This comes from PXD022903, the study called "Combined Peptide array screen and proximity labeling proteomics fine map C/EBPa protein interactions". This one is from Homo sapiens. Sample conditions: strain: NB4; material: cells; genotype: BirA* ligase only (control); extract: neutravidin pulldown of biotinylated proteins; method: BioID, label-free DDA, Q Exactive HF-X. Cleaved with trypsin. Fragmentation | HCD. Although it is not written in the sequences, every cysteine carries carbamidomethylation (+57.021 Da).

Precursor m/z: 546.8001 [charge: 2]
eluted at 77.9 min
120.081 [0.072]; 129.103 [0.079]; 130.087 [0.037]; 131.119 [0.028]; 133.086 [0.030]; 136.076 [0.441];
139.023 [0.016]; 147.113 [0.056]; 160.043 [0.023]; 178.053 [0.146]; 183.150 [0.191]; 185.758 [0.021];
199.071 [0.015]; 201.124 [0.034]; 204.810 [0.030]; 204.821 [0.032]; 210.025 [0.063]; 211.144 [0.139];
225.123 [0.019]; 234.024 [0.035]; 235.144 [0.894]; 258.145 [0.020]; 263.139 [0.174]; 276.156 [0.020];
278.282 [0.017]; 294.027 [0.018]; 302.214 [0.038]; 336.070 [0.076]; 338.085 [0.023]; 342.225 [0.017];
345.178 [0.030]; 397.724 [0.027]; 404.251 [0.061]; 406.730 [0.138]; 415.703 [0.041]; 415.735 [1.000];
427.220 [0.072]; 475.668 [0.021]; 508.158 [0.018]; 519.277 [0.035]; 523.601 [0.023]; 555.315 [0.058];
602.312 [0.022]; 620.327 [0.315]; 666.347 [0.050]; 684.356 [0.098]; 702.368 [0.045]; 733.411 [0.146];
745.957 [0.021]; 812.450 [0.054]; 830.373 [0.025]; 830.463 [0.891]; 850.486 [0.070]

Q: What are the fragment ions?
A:
* 147.113 = y1
* 276.156 = y2
* 404.251 = y3
* 519.277 = y4
* 620.327 = y5
* 733.411 = y6
* 830.463 = y7
* 415.735 = y7²⁺
* 263.139 = b2
* 129.103 = y1-H2O
* 130.087 = y1-NH3
* 258.145 = y2-H2O
* 602.312 = y5-H2O
* 812.450 = y7-H2O
* 406.730 = y7-H2O²⁺
* 235.144 = a2
* 183.150 = int(PL-CO)
* 211.144 = int(PL)
* 345.178 = int(TDK)
* 427.220 = int(PLTD)
* 555.315 = int(PLTDK)
* 684.356 = int(PLTDKE)
* 136.076 = immonium Y

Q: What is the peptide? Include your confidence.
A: YVPLTDKEK
How sure: very high, 99%
Not ruled out: none